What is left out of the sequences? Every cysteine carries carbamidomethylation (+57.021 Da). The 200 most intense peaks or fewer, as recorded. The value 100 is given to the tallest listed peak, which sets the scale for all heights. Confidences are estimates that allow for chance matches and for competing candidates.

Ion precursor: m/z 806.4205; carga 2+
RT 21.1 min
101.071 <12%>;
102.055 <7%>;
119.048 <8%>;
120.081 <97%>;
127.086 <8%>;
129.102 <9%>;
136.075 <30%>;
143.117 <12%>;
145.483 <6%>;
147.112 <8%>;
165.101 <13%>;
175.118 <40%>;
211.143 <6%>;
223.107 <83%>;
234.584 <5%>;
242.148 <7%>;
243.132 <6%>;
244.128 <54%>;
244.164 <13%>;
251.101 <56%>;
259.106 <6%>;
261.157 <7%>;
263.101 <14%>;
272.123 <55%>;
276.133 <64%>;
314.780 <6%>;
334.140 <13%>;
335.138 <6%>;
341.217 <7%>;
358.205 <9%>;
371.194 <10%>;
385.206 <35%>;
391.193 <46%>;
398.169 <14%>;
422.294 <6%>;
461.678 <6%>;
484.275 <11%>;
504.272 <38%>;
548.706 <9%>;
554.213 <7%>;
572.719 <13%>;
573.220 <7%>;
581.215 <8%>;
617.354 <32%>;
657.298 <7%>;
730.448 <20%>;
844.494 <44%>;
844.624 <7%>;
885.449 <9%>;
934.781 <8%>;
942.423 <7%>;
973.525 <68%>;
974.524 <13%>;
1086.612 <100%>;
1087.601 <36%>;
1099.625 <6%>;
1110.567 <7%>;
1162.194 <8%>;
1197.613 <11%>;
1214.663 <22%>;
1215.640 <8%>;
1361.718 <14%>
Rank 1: SYFQLENLILSER
Conf.: confident, 99%
Other possibilities: none close
Modifications: none | Elemental formula: C73H114N18O23 | Share of listed intensity explained: 63% | Protein match: Probable serine/threonine-protein kinase roco5 (roco5, Q1ZXD6) | Species: Dictyostelium discoideum | Measured neutral mass: 1610.826 Da
Labelled peaks:
mz,ion
175.118,y1
391.193,y3
504.272,y4
617.354,y5
730.448,y6
844.494,y7
973.525,y8
1086.612,y9
1214.663,y10
1361.718,y11
251.101,b2
398.169,b3
223.107,a2
242.148,int. QL
243.132,int. LE
276.133,int. FQ
341.217,int. NLI
101.071,Imm-Q
102.055,Imm-E
120.081,Imm-F
136.075,Imm-Y
974.524,y8 isotope

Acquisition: Species listed for the study: Dictyostelium discoideum and Salmonella enterica subsp. enterica serovar Typhimurium str. 14028S. Sample conditions: fraction: gel slice 2. Proteins were proteolysed with trypsin. Fragment spectra were generated by HCD and measured on Q Exactive.